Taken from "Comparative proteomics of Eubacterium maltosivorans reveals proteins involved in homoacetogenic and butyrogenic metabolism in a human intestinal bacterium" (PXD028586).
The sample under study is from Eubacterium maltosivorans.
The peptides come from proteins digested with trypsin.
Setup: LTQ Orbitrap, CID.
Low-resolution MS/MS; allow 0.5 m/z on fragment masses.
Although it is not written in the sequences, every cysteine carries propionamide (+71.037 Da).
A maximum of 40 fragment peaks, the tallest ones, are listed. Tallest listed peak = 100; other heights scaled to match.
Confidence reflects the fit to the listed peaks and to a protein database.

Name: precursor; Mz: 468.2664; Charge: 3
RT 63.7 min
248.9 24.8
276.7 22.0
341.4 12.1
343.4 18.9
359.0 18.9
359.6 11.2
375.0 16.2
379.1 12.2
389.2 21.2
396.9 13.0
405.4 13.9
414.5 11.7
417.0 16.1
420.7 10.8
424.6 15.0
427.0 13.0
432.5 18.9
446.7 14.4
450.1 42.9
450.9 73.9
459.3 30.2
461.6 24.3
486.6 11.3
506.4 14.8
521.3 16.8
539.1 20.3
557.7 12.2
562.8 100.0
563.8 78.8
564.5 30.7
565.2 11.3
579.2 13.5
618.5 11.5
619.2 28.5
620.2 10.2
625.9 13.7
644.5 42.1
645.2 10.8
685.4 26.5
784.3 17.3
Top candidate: YLNEVVPALKEK
P(correct): 98%
Alternatives: none
Formula: C65H107N15O19 | Intensity explained: 14% | Protein: Large ribosomal subunit protein uL5 (rplE, A0A4P9C8B4) | Species: Eubacterium maltosivorans | Neutral mass: 1401.777 Da | Order not shown by the fragments: Y1-V5, P7-K10, E11-K12
Matched peaks:
685.4  y6
343.4  y6^2
784.3  y7
619.2  b5
359.6  b6^2
564.5  b10^2